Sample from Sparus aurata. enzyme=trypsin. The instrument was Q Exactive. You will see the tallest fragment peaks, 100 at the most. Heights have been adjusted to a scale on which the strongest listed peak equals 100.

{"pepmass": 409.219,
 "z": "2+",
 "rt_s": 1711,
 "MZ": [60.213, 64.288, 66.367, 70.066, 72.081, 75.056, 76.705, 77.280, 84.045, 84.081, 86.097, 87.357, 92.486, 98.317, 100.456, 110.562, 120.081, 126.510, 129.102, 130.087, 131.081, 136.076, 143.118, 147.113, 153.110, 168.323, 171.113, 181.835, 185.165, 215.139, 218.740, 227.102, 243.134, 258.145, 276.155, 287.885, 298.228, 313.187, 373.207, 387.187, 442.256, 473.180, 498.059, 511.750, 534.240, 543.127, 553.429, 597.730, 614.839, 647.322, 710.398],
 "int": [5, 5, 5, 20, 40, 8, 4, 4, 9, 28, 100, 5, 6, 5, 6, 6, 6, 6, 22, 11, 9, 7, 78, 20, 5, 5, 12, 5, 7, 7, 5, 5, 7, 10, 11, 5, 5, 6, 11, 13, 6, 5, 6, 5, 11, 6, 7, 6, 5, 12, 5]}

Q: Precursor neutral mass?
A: The calculation (m/z − 1.00728) × 2 returns 816.423 Da.

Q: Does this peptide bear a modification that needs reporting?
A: None to report.

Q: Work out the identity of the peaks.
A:
y1: 147.11
y2: 276.16
y4: 534.24
y5: 647.32
b2: 171.11
y1-H2O: 129.10
y1-NH3: 130.09
y2-H2O: 258.15
y3-H2O: 387.19
a2: 143.12
internal LE-CO: 215.14
internal LE: 243.13
immonium E-H2O: 84.05
immonium K-NH3: 84.08
immonium L/I: 86.10

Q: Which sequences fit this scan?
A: GILEEEK (0.90)

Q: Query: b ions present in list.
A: b2.